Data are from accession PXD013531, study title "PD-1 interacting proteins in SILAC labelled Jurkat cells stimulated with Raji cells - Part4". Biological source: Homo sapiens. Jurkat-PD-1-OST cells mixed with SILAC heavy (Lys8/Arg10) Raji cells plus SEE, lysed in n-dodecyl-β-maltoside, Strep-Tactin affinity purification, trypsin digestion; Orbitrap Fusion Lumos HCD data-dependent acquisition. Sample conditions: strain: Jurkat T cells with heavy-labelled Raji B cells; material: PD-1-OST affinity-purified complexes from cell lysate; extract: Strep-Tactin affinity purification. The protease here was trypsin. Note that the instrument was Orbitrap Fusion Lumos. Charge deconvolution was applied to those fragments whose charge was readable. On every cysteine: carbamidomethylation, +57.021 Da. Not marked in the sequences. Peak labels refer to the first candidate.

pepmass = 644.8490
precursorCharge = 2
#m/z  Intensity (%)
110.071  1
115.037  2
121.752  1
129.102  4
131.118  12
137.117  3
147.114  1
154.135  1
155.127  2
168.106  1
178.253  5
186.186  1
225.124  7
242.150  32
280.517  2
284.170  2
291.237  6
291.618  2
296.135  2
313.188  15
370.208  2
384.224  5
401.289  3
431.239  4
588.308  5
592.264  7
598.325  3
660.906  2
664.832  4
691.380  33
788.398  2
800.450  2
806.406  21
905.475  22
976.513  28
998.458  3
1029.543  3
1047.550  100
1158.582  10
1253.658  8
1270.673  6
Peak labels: y10 (1047.550), y6 (691.380), b2 (242.150), y9 (976.513), y8 (905.475), y7 (806.406), b3 (313.188), y11-NH3 (1158.582), b2-NH3 (225.124), y2 (291.237), b4 (384.224), y11(2+) (588.308), y1-H2O (137.117), b10 (998.458), b6 (598.325), y10-H2O (1029.543), y1 (155.127), y7-H2O (788.398), internal-QAAV (370.208)
Candidate sequences:
  LQAAVDGPMDK[Label:13C(6)15N(2)]K[Label:13C(6)15N(2)] (99%)
Modifications: a heavy SILAC label on K11 and a heavy SILAC label on K12
Calculated monoisotopic mass: 1287.6828 Da
Precursor mass error: +0.5 ppm
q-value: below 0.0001
Source protein: B-cell receptor-associated protein 31 (BCAP31, P51572)
Residues: 233-244
Species: Homo sapiens